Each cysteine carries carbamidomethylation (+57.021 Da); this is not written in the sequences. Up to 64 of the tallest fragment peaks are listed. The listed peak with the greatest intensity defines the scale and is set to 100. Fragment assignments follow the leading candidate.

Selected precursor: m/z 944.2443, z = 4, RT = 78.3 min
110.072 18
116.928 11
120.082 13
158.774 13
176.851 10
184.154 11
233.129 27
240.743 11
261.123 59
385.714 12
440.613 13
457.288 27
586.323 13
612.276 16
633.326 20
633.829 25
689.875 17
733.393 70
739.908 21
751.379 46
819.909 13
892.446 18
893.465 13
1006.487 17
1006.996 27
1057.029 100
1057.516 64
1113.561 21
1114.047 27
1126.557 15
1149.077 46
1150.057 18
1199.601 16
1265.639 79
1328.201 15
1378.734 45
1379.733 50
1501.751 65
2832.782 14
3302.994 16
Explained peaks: H immonium 110.072; F immonium 120.082; a2 233.129; b2 261.123; y4 457.288; y5 586.323; b12^2 633.326; b12^2 M+1 633.829; b13^2 689.875; y6 733.393; y14^2 751.379; y15^2 819.909; y18^2 1006.487; y18^2 M+1 1006.996; y19^2 1057.029; y20^2 1113.561; y21^2 1149.077; b12 1265.639; b13 1378.734; b13 M+1 1379.733; y14 1501.751
Call: (+42.01)-AFLTGPHISLADLVAITELMHPVGAGCQVFEGRPK
Conf.: unlikely
Precursor neutral mass: 3772.948 Da

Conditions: Species of origin: Homo sapiens. Experimental condition: run type: fraction series; material: kidney cortex biopsy, pooled; fraction: gel slice 19. Digestion protease: trypsin. MS instrument: Q Exactive HF.